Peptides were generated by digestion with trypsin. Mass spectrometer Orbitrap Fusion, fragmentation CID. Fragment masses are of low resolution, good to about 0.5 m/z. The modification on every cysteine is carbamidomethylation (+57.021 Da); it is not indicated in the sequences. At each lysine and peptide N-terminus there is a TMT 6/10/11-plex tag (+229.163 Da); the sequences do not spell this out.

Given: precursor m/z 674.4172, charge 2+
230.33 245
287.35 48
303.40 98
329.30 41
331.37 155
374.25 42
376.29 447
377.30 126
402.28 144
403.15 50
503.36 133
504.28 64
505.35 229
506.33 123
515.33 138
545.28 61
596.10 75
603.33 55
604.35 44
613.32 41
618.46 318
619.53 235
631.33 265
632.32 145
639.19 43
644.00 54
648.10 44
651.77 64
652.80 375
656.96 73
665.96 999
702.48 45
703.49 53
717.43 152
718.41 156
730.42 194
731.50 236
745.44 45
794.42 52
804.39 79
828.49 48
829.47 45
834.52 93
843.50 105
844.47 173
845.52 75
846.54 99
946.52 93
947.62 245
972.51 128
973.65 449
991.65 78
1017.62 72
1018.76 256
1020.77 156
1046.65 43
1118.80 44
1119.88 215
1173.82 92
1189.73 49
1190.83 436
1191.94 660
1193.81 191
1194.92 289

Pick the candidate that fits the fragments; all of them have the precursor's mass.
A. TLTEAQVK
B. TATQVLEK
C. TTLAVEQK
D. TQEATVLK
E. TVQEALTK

B; TATQVLEK.

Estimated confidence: firm
Fragment assignments: b1 331.37 | a2 374.25 | y1 376.29 | y1 isotope 377.30 | b2 402.28 | b2 isotope 403.15 | b3 503.36 | y2 505.35 | a4 603.33 | b4-H2O 613.32 | y3 618.46 | b4 631.33 | b4 isotope 632.32 | a5 702.48 | y4 717.43 | b5 730.42 | y5-NH3 828.49 | b6 843.50 | y6 946.52 | b7 972.51 | y7 1017.62